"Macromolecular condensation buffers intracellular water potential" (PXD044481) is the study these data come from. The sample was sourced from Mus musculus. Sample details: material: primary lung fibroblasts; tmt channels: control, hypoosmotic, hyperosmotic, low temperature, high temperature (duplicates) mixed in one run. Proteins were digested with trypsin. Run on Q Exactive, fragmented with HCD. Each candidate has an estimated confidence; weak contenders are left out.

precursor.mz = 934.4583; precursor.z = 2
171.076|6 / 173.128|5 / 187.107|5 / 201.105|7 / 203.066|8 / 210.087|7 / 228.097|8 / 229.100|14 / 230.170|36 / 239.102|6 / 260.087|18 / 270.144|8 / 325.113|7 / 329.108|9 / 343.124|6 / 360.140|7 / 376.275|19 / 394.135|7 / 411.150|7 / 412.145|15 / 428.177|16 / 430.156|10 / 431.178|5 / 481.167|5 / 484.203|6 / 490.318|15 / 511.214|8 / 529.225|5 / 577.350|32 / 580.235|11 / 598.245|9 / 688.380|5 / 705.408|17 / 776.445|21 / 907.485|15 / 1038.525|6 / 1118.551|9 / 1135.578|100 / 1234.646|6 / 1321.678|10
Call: SDGSTVSVPMMAQSNK[TMT6plex]
P(correct): 99%
Modified residues: a TMT 6/10/11-plex tag on K16 | Calculated mass: 1866.9018 Da | Mass error: +0.1 ppm | Intensity explained: 74% | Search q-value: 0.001 | Taxon: Mus musculus | Precursor neutral mass: 1866.902 Da | Order not shown by the fragments: S1-D2, S4-V6
Peak labels:
int. VS 187.107
int. PM-CO 201.105
b(2) 203.066
int. PM 229.100
whole tag 230.170
b(3) 260.087
b(4)-H2O 329.108
int. PMM 360.140
y(1) 376.275
b(5)-H2O 430.156
int. PMMA 431.178
y(2) 490.318
b(6)-H2O 529.225
y(3) 577.350
y(4)-NH3 688.380
y(4) 705.408
y(5) 776.445
y(6) 907.485
y(7) 1038.525
y(8)-NH3 1118.551
y(8) 1135.578
y(9) 1234.646
y(10) 1321.678